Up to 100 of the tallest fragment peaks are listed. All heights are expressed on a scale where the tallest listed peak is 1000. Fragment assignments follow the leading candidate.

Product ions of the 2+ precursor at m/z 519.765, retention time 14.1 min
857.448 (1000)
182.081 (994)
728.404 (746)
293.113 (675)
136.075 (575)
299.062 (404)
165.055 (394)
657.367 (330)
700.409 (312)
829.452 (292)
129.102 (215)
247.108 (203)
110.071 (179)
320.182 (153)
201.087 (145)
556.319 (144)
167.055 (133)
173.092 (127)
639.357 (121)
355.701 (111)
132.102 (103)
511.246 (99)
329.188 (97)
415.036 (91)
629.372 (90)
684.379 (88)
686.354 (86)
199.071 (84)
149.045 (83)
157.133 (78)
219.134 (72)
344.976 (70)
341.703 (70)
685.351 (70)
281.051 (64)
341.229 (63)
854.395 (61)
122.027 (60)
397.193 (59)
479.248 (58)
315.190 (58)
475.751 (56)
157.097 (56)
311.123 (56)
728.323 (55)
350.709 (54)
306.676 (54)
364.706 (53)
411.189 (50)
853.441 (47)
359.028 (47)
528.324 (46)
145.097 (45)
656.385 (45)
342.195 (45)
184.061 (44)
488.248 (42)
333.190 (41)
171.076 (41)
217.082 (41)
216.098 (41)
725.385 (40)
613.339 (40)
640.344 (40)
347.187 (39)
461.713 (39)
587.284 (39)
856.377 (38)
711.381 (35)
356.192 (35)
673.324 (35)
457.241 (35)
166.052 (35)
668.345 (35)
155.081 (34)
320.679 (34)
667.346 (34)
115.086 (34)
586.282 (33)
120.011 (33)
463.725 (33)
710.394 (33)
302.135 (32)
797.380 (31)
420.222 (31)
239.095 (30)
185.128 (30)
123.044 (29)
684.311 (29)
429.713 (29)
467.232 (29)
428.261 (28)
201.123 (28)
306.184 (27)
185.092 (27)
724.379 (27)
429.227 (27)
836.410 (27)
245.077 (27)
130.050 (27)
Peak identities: y1 182.081, y2 311.123, y7 854.395, b2 185.128, b3 341.229, b4 428.261, b5 556.319, b6 657.367, b6^2 329.188, b7 728.404, b7^2 364.706, b8 857.448, b8^2 429.227, y2-H2O 293.113, b6-H2O 639.357, b6-NH3 640.344, b6-H2O^2 320.182, b7-H2O 710.394, b7-NH3 711.381, b7-H2O^2 355.701, b7-NH3^2 356.192, b8-H2O^2 420.222, a2 157.133, a5 528.324, a6 629.372, a7 700.409, a8 829.452, p-NH3^2 511.246, int. TA-CO 145.097, int. TA-H2O 155.081, int. TA 173.092, int. AE 201.087, int. SQ 216.098, int. TAE 302.135, Y immonium 136.075
Best candidate: ALRSQTAEY, probability 99%
Bond coverage: 7 of 8
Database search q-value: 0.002
Species: Homo sapiens
Observed mass: 1037.515 Da

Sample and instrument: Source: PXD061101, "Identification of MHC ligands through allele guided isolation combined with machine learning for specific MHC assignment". The analysed material came from Homo sapiens. Experimental condition: strain: LP-1; material: cell line MHC class I immunopeptides; extract: 50% acetonitrile C18 elution. No protease digestion was performed before the peptides were measured. Recorded with HCD fragmentation (instrument: Q Exactive).